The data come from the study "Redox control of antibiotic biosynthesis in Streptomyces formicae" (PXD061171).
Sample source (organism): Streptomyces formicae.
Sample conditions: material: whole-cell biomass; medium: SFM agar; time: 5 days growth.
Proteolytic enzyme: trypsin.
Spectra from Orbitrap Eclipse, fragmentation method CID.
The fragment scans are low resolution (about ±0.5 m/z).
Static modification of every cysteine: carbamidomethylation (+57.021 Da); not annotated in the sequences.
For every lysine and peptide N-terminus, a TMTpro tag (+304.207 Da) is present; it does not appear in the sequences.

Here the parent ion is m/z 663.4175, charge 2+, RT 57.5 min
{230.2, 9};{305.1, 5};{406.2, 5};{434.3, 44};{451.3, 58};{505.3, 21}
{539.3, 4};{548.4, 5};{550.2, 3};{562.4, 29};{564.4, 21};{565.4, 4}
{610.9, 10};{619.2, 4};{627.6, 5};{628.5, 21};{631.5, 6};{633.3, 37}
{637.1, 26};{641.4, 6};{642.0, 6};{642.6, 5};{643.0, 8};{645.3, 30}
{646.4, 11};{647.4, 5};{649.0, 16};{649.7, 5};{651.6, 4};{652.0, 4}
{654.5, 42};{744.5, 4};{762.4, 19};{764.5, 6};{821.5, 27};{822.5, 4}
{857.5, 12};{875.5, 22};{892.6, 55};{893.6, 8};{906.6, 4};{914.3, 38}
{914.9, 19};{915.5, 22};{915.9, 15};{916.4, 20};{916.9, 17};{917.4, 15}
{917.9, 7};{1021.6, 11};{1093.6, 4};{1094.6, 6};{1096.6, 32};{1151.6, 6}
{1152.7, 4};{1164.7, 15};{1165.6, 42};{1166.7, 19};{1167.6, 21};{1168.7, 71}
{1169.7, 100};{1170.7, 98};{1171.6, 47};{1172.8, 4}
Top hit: VTGAELK [about even, 50%]; alternatively EAGLVTK [about even, 40%]
The fragments do not clearly separate these candidates.
Explained peaks (best match): 434.3 y1-NH3; 451.3 y1; 505.3 b2; 562.4 b3; 564.4 y2; 565.4 y2 iso1; 633.3 b4; 654.5 precursor-H2O++; 744.5 b5-H2O; 762.4 b5; 764.5 y4; 821.5 y5; 822.5 y5 iso1; 857.5 b6-H2O; 875.5 b6